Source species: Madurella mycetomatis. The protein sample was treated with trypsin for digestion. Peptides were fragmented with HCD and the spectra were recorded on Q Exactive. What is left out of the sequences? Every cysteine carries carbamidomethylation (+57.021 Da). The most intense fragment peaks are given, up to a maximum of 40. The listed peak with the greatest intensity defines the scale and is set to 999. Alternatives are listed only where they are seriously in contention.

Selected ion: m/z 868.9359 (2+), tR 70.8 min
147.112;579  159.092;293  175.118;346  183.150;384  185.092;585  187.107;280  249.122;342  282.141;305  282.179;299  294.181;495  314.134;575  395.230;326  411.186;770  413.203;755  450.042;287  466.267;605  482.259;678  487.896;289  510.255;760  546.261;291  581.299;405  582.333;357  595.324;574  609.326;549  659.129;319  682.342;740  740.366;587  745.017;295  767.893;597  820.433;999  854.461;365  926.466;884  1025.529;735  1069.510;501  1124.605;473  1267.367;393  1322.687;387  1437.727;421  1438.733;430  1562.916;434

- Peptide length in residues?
  Residues: 16.

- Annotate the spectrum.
  147.11 (y1 +K), 294.18 (y2 +F), 395.23 (y3 +T), 466.27 (y4 +A), 581.30 (y5 +D), 682.34 (y6 +T), 926.47 (y8 +ML), 1025.53 (y9 +V), 1124.61 (y10 +V), 1437.73 (y13 +PSE), 767.89 (y14++ +P), 314.13 (int PSE), 411.19 (int PPSE), 413.20 (int PSEV), 510.26 (int PPSEV), 609.33 (int PPSEVV), 1438.73 (y13 M+1)

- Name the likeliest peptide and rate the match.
  MAPPSEVVMLTDATFK - very high, 99%

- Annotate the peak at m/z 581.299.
  The signal at m/z 581.299 is annotated y5: the last 5 residues (DATFK), charge 1+.